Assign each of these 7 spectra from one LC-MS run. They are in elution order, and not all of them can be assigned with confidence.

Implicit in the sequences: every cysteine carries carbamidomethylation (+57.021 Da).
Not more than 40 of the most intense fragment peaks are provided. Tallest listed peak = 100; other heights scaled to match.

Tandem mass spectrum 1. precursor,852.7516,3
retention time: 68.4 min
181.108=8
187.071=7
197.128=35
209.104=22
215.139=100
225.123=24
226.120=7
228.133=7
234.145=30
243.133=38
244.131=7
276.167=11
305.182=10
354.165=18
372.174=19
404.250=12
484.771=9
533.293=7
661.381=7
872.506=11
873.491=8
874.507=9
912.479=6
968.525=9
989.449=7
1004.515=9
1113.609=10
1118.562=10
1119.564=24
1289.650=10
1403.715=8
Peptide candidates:
1. EIELEDKFENM(ox)GAQMLKEVASK via the M+1 peak: low, 50%
2. EIELEDKFENMGAQM(ox)LKEVASK via the M+1 peak: low, 40%
Positional isomers that this scan does not fully resolve.
Annotated peaks for the first candidate: 215.139 = a2; 225.123 = b2-H2O; 234.145 = y2; 243.133 = b2; 244.131 = int DK; 305.182 = y3; 354.165 = b3-H2O; 372.174 = b3; 404.250 = y4; 533.293 = y5; 661.381 = y6

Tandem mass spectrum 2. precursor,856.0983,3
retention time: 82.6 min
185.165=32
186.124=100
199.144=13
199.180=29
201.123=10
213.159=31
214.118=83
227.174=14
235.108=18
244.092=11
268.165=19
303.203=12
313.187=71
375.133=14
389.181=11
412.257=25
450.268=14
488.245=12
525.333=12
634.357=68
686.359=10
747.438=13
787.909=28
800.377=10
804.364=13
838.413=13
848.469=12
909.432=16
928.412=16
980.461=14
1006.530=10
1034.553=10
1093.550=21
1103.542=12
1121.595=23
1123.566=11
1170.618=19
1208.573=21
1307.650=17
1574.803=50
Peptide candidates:
1. VLMQDFTGVPAVVDLAAMRDGMTK via the M+1 peak: medium, 65%
2. VLMQ(deam)DFTGVPAVVDLAAMRDGMTK: very low, 25%
Either deamidation, or the instrument picked a heavier isotope.
Annotated peaks for the first candidate: 185.165 = a2; 213.159 = b2; 268.165 = int VPA; 375.133 = int MQD; 787.909 = y15 2+; 909.432 = y8; 980.461 = y9; 1093.550 = y10; 1208.573 = y11; 1307.650 = y12; 1574.803 = y15

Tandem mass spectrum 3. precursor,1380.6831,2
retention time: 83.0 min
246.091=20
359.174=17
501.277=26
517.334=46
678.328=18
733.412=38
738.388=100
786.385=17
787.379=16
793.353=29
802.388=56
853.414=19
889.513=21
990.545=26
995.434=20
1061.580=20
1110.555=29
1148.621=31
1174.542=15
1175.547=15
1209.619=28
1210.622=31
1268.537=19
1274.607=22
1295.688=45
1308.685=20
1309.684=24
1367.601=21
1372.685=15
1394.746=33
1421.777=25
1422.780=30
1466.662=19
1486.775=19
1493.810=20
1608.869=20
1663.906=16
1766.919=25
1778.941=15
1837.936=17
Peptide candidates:
1. NMITGAAQMDGAILVVSAVDGPM(ox)PQTR via the M+1 peak: medium, 80%
2. NMITGAAQMDGAILVVSAVDGP(ox)MPQTR via the M+1 peak: very low, 10%
Positional isomers that this scan does not fully resolve.
Annotated peaks for the first candidate: 246.091 = b2; 359.174 = b3; 501.277 = y4; 678.328 = y13-NH3 2+; 738.388 = y7-CH4SO; 787.379 = b8; 802.388 = y7; 853.414 = y8-CH4SO; 1110.555 = y11-CH4SO; 1174.542 = y11; 1175.547 = y11 M+1; 1209.619 = y12-CH4SO; 1210.622 = y12-CH4SO M+1; 1308.685 = y13-CH4SO; 1309.684 = y13-CH4SO M+1; 1372.685 = y13; 1421.777 = y14-CH4SO; 1422.780 = y14-CH4SO M+1

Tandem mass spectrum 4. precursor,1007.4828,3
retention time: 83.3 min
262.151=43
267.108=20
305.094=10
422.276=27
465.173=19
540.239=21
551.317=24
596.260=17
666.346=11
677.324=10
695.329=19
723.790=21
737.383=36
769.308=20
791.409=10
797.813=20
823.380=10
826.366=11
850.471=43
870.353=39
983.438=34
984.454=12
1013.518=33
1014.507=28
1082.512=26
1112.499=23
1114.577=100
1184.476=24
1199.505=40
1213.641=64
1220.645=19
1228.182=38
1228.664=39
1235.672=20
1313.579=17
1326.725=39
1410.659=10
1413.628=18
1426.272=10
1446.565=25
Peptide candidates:
1. STNGDTHLGGEDFDM(ox)LLVSYLADEFKK via the M+2 peak: fairly high, 85%
Chemical formula: C132H200N32O47S | Monoisotopic mass: 3017.3964 Da | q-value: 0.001
Annotated peaks: 422.276 = y3; 551.317 = y4; 666.346 = y5; 723.790 = b14 2+; 737.383 = y6; 826.366 = b8; 850.471 = y7; 1013.518 = y8; 1184.476 = b12; 1446.565 = b14

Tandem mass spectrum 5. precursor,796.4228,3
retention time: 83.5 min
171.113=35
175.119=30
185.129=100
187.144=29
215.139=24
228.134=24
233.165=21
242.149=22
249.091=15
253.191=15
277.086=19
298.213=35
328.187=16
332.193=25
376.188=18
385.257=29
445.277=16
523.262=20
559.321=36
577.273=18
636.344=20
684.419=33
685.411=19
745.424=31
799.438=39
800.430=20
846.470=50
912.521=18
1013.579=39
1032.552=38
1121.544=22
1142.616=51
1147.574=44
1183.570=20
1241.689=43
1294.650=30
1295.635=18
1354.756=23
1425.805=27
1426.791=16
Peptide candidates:
1. M(ox)EENLDVLALVETIDNGKPIR via the M+2 peak: high, 98%
Chemical formula: C102H173N27O36S | Monoisotopic mass: 2384.2257 Da | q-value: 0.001
Annotated peaks: 175.119 = y1; 249.091 = a2; 277.086 = b2; 298.213 = int LAL; 328.187 = int LDV; 385.257 = y3; 684.419 = y6; 799.438 = y7; 912.521 = y8; 1013.579 = y9; 1142.616 = y10; 1241.689 = y11; 1354.756 = y12; 1425.805 = y13

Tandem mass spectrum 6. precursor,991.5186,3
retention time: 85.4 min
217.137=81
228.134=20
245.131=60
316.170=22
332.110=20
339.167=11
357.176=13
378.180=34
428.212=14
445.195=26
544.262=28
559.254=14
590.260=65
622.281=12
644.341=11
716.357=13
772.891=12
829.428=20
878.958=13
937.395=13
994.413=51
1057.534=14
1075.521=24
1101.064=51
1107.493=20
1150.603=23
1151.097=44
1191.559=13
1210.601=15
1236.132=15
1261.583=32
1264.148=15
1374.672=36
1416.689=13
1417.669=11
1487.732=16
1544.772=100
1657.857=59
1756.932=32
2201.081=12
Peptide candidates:
1. IMAEGGLVSDEIVIGIIADRISEPDCAK via the M+1 peak: fairly high, 90%
Chemical formula: C127H215N33O44S2 | Monoisotopic mass: 2970.5042 Da | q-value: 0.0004
Annotated peaks: 217.137 = a2; 228.134 = int GGL; 245.131 = b2; 316.170 = b3; 332.110 = int SDE; 357.176 = int EGGL; 378.180 = y3; 445.195 = int SDEI; 559.254 = b6; 590.260 = y5; 622.281 = y11-H2O 2+; 772.891 = y14 2+; 829.428 = y15 2+; 878.958 = y16 2+; 1057.534 = y19 2+; 1075.521 = y9; 1101.064 = y20 2+; 1150.603 = y21 2+; 1151.097 = y21 2+ M+1; 1261.583 = y11; 1264.148 = y24 2+; 1374.672 = y12; 1487.732 = y13; 1544.772 = y14; 1657.857 = y15; 1756.932 = y16; 2201.081 = y20

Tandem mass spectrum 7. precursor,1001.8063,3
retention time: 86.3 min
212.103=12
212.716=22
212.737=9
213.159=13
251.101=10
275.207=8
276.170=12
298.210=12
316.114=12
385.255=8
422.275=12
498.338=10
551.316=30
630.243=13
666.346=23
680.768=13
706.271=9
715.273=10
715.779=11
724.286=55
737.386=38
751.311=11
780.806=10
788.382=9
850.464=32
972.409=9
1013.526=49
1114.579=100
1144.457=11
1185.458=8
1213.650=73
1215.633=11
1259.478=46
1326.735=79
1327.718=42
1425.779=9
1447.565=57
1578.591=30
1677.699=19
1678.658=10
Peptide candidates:
1. STN(deam)GDTHLGGEDFDMLLVSYLADEFKK: medium, 70%
Annotated peaks: 213.159 = int LV; 251.101 = int SY; 275.207 = y2; 276.170 = int FK; 316.114 = int ADE; 422.275 = y3; 551.316 = y4; 666.346 = y5; 715.273 = b14-H2O 2+; 715.779 = b14-NH3 2+; 724.286 = b14 2+; 737.386 = y6; 780.806 = b15-H2O 2+; 850.464 = y7; 1013.526 = y8; 1185.458 = b12; 1425.779 = y12; 1447.565 = b14; 1578.591 = b15

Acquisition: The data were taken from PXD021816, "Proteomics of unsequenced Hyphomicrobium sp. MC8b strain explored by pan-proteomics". Biological source: Hyphomicrobium sp. MC8b. Conditions of this sample: strain: MC8b; material: cells; medium: mineral minimal medium; time: exponential phase; genome: PRJEB40967. The digestion used trypsin. Recorded on Q Exactive HF.